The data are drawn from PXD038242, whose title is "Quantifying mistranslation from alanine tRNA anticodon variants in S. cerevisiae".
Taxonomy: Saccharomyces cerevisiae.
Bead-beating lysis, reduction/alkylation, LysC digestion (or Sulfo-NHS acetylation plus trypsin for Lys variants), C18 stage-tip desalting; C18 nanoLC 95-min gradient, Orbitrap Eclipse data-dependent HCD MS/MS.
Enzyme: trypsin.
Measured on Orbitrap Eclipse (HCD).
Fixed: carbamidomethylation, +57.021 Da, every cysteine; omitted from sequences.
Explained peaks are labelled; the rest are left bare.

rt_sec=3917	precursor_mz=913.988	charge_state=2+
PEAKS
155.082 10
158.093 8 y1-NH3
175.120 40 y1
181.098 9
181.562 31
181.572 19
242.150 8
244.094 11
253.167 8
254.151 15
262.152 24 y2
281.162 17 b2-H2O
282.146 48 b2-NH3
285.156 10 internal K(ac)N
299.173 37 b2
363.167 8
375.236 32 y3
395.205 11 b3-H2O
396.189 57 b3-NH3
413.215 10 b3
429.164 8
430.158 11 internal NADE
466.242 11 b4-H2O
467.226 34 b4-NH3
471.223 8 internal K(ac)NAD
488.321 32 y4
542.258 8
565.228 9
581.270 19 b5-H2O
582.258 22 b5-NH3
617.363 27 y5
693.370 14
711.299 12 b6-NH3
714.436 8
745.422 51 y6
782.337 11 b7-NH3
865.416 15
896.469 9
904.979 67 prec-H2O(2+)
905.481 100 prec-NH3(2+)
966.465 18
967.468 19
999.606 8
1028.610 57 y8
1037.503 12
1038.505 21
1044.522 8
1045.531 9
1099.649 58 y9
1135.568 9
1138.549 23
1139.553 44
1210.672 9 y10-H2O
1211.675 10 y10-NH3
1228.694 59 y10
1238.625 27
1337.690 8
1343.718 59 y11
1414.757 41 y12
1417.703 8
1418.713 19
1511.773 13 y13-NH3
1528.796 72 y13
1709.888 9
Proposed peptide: QK(ac)NADEALK(ac)QEILSR
Certainty: very likely
Modifications: acetylation on K2 and acetylation on K9
Molecular formula: C77H131N23O28
Theoretical neutral mass: 1825.9534 Da
Matched intensity: 71%
Backbone bonds with an ion: 12 of 14
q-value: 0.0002
Protein: Uncharacterized protein YGR130C (YGR130C, P53278)
Residues: 756-770
Taxon: Saccharomyces cerevisiae